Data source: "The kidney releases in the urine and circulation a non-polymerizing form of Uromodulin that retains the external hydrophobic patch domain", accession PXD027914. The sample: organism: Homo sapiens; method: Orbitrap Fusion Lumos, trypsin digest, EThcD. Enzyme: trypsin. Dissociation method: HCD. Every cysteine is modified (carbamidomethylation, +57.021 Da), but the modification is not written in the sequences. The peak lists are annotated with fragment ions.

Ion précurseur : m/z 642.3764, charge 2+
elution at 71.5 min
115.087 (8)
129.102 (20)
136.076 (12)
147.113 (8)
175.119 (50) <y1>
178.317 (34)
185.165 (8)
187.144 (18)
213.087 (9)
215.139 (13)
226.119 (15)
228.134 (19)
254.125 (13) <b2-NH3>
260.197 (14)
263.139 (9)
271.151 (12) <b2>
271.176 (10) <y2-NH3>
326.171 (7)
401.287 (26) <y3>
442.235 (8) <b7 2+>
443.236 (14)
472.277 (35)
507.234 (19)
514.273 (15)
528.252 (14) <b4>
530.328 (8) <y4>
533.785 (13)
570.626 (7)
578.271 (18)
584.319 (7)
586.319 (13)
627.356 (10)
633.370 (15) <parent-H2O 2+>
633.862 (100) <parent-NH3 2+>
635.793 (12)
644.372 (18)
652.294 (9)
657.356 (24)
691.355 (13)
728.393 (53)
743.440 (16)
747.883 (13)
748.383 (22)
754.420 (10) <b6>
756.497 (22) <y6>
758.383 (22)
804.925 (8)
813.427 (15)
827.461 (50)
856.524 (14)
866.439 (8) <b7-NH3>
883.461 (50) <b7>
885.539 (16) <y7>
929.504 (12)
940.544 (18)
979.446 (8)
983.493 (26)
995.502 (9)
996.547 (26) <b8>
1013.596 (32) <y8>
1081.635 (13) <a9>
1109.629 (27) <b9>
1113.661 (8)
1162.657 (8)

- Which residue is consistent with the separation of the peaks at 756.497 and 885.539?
  Delta = 129.042; match: glutamate (E) (residue mass 129.043).

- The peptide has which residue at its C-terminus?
  R, that is, arginine.

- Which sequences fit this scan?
    NRQELLELLR: 99%

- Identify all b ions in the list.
  b2, b4, b6, b7, b8 and b9.